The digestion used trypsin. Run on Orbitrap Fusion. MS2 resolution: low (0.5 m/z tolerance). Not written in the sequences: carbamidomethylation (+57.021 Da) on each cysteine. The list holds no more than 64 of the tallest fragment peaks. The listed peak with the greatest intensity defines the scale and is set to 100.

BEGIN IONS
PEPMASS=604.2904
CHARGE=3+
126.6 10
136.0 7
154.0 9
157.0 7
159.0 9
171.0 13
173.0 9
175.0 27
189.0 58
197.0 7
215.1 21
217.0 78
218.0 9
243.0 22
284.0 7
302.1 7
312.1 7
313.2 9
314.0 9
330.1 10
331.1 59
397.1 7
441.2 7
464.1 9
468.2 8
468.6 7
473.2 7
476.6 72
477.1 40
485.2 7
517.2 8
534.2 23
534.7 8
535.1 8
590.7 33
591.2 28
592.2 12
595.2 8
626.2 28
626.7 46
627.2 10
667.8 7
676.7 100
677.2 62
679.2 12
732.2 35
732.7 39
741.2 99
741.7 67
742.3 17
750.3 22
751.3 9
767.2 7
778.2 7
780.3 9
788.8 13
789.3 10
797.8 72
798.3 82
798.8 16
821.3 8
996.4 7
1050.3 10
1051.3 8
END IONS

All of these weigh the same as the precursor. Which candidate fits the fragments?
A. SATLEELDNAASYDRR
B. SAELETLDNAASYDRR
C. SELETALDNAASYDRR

Select C (SELETALDNAASYDRR).

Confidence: near certain
Peak labels: Y immonium (136.0), y1-H2O (157.0), y1 (175.0), a2 (189.0), b2 (217.0), a3 (302.1), b3-H2O (312.1), y2-H2O (313.2), b3 (330.1), y2 (331.1), b4-H2O (441.2), y8++ (476.6), y9++ (534.2), y10++ (590.7), y11++ (626.7), y12-H2O++ (667.8), y12++ (676.7), y5-NH3 (679.2), y13++ (741.7), y6-NH3 (750.3), y6-NH3 isotope (751.3), y6 (767.2), y14-H2O++ (788.8), y14++ (798.3), y7-NH3 (821.3)